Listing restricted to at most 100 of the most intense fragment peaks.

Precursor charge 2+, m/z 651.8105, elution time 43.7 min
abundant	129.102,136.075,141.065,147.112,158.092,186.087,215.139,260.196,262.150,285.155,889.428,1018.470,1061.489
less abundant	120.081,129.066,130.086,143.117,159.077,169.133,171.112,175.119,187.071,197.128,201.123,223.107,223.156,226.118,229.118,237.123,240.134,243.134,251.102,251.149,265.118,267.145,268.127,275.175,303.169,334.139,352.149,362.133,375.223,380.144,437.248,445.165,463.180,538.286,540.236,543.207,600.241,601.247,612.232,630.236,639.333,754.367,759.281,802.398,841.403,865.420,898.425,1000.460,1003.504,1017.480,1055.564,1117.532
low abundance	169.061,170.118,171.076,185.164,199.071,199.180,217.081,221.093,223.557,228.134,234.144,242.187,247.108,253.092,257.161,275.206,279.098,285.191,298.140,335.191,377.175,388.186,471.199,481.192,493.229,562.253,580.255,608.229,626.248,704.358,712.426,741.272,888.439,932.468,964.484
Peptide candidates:
1. NAVESYTYN(+0.98)IK | 99%
Formula: C58H87N13O21
Mass error: -5.8 ppm
Cleavages seen: 9 of 10
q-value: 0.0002
Order not fixed by the main ion series: N1-A2
Marked peaks: [(158.092, "a2+"), (186.087, "b2+"), (136.075, "immonium Y"), (285.155, "b3+"), (1018.470, "y8+"), (260.196, "y2+"), (129.102, "y1-H2O+"), (889.428, "y7+"), (147.112, "y1+"), (380.144, "ESY internal"), (538.286, "y4+"), (268.127, "b3-NH3+"), (639.333, "y5+"), (201.123, "VE-CO internal"), (375.223, "y3+"), (1117.532, "y9+"), (130.086, "y1-NH3+"), (229.118, "VE internal"), (1000.460, "y8-H2O+"), (802.398, "y6+"), (143.117, "AV-CO internal"), (362.133, "ESY-H2O internal"), (543.207, "YTYN(+0.98) internal"), (265.118, "YT internal"), (251.102, "SY internal"), (237.123, "YT-CO internal"), (223.107, "SY-CO internal"), (352.149, "SYT internal"), (334.139, "SYT-H2O internal"), (171.112, "AV internal"), (267.145, "b3-H2O+"), (247.108, "YT-H2O internal"), (217.081, "ES internal"), (257.161, "a3+"), (279.098, "YN(+0.98) internal"), (493.229, "TYN(+0.98)I internal"), (199.071, "ES-H2O internal"), (481.192, "ESYT internal"), (242.187, "y2-H2O+"), (169.061, "b2-NH3+")]

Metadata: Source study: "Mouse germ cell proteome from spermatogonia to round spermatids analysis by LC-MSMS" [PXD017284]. The sample was sourced from Mus musculus. Proteins were proteolysed with trypsin. Note that the data were acquired on Q Exactive HF with HCD fragmentation.